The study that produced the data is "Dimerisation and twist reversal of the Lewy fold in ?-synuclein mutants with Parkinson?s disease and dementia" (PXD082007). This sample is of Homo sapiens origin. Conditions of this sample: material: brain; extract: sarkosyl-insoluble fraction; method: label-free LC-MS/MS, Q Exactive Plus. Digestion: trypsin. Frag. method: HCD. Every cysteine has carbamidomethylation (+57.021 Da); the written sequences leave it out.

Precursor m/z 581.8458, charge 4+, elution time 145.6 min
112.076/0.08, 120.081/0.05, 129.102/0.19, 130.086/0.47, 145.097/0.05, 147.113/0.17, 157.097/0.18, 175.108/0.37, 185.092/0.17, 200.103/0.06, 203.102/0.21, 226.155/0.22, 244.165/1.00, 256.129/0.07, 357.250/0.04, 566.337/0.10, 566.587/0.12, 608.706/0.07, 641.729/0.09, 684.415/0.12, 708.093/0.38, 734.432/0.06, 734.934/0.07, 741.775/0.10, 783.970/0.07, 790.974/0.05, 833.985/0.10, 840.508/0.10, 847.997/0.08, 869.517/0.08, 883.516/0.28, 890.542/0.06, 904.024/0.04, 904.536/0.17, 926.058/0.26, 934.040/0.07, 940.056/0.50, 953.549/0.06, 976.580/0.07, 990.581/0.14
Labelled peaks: {"y1 +K": 147.11, "y2 +P": 244.17, "y3 +I": 357.25, "y15^3+": 608.71, "y16^3+ +V": 641.73, "y17^3+ +Q": 684.42, "y18^3+ +A": 708.09, "y19^3+ +T": 741.78, "b2 +TT": 203.10, "y1-H2O": 129.10, "y1-NH3": 130.09, "y2-H2O": 226.16, "b2-H2O": 185.09, "b3-H2O": 256.13, "a2": 175.11, "int AQ": 200.10, "imm F": 120.08}
Candidates:
- TTAQVLIRFPMQRNLVVIPK	0.90
Mods: none | Elemental formula: C106H182N30O26S | Mass error: -0.9 ppm | Cleavages seen: 8 of 19 | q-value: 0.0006 | From protein: Aldo-keto reductase family 1 member B1 (AKR1B1, P15121) | Precursor neutral mass: 2323.354 Da | Order taken from the database: L6-V17